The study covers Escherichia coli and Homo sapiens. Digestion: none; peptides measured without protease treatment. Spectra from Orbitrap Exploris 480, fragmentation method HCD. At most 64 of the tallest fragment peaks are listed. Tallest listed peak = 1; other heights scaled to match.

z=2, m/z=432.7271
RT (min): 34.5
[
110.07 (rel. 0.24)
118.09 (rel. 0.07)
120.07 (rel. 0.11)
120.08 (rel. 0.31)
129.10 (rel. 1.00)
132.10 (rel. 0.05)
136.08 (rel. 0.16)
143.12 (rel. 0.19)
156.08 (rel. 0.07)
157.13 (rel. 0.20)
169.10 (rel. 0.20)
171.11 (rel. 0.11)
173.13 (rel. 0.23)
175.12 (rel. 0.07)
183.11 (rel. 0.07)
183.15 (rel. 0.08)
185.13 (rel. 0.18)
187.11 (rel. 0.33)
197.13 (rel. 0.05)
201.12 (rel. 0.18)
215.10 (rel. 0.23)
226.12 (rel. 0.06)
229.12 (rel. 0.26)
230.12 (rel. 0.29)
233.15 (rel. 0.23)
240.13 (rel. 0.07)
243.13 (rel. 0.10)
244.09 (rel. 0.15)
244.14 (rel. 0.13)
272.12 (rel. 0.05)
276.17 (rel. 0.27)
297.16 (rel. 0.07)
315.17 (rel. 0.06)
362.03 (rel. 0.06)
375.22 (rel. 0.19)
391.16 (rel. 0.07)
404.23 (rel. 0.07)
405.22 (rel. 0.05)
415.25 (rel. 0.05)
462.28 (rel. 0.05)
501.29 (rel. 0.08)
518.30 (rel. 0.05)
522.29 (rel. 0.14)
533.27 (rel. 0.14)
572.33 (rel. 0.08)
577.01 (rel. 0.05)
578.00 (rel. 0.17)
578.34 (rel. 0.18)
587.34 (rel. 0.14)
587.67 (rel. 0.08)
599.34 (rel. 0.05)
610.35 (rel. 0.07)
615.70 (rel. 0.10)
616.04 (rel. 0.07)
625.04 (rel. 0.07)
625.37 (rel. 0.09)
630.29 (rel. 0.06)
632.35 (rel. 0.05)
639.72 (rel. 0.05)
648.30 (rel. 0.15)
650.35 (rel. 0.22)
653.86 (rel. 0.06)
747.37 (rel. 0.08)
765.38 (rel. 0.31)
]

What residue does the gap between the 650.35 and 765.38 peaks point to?
With a residue mass of 115.03, aspartate (D) matches the gap of 115.03.

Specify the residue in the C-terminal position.
Valine (V)

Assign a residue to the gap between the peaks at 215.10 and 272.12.
For a gap of 57.02, the match is glycine (G), with residue mass 57.02.

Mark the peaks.
118.09 = y1 | 375.22 = y3 | 522.29 = y4 | 650.35 = y6 | 765.38 = y7 | 215.10 = b2 | 272.12 = b3 | 747.37 = b7 | 229.12 = y2-H2O | 632.35 = y6-H2O | 187.11 = a2 | 244.09 = DGA internal | 391.16 = DGAF internal | 404.23 = GAFK internal | 405.22 = FKE internal | 120.08 = imm F

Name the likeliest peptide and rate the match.
1) VDGAFKEV [99%]

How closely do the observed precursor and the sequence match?
With a calculated m/z of 432.7267, the error comes to +0.9 ppm.